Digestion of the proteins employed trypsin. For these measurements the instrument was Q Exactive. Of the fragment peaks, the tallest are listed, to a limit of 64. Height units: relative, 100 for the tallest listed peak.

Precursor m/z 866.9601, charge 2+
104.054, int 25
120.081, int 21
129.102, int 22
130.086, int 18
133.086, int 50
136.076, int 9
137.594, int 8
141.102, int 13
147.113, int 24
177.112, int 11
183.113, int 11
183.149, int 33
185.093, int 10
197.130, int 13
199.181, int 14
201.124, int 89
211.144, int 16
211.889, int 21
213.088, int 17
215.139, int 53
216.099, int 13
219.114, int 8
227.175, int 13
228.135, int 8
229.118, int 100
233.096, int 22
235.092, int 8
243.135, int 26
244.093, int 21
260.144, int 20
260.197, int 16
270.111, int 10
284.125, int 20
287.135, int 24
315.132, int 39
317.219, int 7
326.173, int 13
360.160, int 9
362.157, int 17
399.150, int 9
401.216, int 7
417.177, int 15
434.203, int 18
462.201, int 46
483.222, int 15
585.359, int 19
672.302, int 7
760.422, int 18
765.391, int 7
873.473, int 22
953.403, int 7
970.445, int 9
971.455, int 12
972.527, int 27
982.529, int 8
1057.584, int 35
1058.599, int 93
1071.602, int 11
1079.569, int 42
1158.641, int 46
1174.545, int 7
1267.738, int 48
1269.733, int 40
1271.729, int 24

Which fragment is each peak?
462.201 -> b5, 1158.641 -> y11, 315.132 -> b4, 972.527 -> y9, 287.135 -> a4, 1271.729 -> y12, 147.113 -> y1, 873.473 -> y8, 129.102 -> y1-H2O, 120.081 -> Imm-F, 244.093 -> b3, 585.359 -> y5, 434.203 -> a5, 130.086 -> y1-NH3, 260.197 -> y2, 216.099 -> a3, 326.173 -> int(PDL), 1071.602 -> y10

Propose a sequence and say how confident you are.
N[Deamidated]GAAFISVVSSNPDLLK
Probability: 98%

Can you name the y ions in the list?
y1, y2, y5, y8, y9, y10, y11 and y12.

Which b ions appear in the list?
b3, b4 and b5.